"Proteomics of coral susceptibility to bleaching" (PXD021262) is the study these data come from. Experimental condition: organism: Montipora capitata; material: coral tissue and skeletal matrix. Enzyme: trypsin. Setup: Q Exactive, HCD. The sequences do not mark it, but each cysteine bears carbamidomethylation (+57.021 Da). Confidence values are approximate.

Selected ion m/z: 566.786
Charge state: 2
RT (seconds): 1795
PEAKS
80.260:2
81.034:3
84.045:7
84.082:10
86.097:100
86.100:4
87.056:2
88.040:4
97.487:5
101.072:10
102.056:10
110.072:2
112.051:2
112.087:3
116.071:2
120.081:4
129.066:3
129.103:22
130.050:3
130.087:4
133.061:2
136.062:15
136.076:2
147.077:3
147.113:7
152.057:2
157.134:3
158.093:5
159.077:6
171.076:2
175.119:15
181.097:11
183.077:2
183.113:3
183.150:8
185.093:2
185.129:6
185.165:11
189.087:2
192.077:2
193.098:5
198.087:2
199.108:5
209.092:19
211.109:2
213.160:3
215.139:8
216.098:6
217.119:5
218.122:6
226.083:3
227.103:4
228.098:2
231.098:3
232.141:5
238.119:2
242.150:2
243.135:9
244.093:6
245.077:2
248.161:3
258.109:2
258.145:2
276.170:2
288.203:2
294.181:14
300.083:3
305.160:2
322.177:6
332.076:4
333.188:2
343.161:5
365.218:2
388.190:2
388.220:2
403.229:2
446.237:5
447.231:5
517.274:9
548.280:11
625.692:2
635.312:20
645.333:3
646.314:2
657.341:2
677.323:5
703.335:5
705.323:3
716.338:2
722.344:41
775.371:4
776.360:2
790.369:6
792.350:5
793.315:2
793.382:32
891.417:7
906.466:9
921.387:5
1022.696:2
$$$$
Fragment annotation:
84.045  immonium E-H2O
86.097  immonium L/I
87.056  immonium N
102.056  a1
112.087  immonium R-NH3
157.134  internal IA-CO
158.093  y1-NH3
159.077  internal AS
171.076  internal ST-H2O
175.119  y1
185.129  internal IA
189.087  internal ST
198.087  internal TN-H2O
199.108  a2
209.092  b2-H2O
216.098  internal TN
227.103  b2
232.141  y2
322.177  b3-H2O
333.188  y3
388.190  y8-H2O++
447.231  y4
548.280  y5
635.312  y6
705.323  y7-NH3
722.344  y7
775.371  y8-H2O
776.360  y8-NH3
793.382  y8
906.466  y9
What it could be:
1. EPIASSTNTGR: confident
Modifications: none
Chemical formula: C45H77N15O19
Monoisotopic mass: 1131.5520 Da
Share of listed intensity explained: 52%
Cleavages seen: 9 of 10
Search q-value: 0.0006
Observed mass: 1131.557 Da
Stretches of unproven order: E1-P2